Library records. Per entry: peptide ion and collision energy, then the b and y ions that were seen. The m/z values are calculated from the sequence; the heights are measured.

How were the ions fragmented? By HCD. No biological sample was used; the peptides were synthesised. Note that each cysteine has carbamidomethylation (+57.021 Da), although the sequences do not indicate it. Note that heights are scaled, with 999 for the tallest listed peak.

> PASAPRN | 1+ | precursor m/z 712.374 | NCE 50
(169.10 658) (b2)
(256.13 999) (b3)
(327.17 341) (b4)
(386.21 240) (y3)
(580.32 392) (b6)

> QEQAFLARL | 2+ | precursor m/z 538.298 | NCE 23
(132.10 40) (y1)
(258.11 310) (b2)
(288.20 220) (y2)
(310.20 20) (y5^2)
(359.24 629) (y3)
(386.17 130) (b3)
(409.75 150) (y7^2)
(457.20 70) (b4)
(472.32 999) (y4)
(472.75 150) (b8^2)
(474.27 30) (y8^2)
(604.27 40) (b5)
(619.39 969) (y5)
(690.43 749) (y6)
(717.36 30) (b6)
(788.39 20) (b7)
(818.49 579) (y7)
(947.53 80) (y8)

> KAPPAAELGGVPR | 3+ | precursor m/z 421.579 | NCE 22
(200.14 10) (b2)
(243.15 20) (y5^2)
(268.66 50) (b6^2)
(272.17 100) (y2)
(299.69 130) (y6^2)
(333.18 80) (b7^2)
(371.24 20) (y3)
(389.73 30) (b8^2)
(418.24 30) (b9^2)
(428.26 240) (y4)
(465.28 150) (b5)
(485.28 999) (y5)
(532.30 30) (y11^2)
(536.32 190) (b6)
(598.37 190) (y6)
(665.36 719) (b7)
(727.41 30) (y7)
(778.45 20) (b8)
(892.49 10) (b10)

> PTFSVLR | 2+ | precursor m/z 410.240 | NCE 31
(175.12 220) (y1)
(199.11 180) (b2)
(288.20 50) (y2)
(387.27 50) (y3)
(474.30 370) (y4)
(621.37 899) (y5)
(722.42 999) (y6)

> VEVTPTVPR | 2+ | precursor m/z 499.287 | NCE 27
(229.12 819) (b2)
(272.17 80) (y2)
(285.17 300) (y5^2)
(328.19 190) (b3)
(335.70 70) (y6^2)
(371.24 10) (y3)
(429.23 140) (b4)
(472.29 40) (y4)
(569.34 999) (y5)
(670.39 529) (y6)
(769.46 749) (y7)
(898.50 100) (y8)